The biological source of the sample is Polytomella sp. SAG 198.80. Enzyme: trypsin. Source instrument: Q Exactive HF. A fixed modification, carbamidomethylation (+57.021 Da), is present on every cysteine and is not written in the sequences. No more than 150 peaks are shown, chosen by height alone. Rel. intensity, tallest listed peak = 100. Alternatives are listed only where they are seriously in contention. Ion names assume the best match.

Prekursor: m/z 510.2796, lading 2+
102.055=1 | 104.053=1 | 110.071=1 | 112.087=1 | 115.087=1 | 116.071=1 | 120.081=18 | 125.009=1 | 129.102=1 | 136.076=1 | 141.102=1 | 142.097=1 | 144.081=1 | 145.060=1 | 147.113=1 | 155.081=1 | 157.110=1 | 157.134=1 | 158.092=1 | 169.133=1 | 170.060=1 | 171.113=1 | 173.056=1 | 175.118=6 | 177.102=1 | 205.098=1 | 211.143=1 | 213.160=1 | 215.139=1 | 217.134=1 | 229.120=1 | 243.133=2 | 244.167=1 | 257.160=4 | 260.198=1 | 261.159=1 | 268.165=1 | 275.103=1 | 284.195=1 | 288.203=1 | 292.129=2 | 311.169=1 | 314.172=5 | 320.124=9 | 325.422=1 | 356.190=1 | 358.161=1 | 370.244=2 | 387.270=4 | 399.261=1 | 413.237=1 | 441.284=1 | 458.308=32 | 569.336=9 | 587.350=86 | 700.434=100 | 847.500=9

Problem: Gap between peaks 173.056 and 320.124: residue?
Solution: The difference is 147.068, which corresponds to phenylalanine (F), residue mass 147.068.

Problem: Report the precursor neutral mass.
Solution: Taking the proton mass 1.00728 off the m/z and then multiplying by 2 gives 1018.545 Da.

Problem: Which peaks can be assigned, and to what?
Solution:
y1 +R 175.12
y3 +IV 387.27
y4 +A 458.31
y5 +E 587.35
y6 +L 700.43
y7 +F 847.50
b2 +DG 173.06
b3 +F 320.12
y1-H2O 157.11
y1-NH3 158.09
y2-NH3 257.16
y3-NH3 370.24
y4-NH3 441.28
y5-H2O 569.34
a2 145.06
a3 292.13
int GF-CO 177.10
int GF 205.10
int IV 213.16
int LE-CO 215.14
int LE 243.13
int FL 261.16
int AIV 284.20
int LEA 314.17
int EAIV 413.24
imm E 102.06
imm R-NH3 112.09
imm F 120.08

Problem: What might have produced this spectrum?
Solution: DGFLEAIVR (confidence 0.99)

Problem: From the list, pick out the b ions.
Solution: b2 and b3.

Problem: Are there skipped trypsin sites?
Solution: No.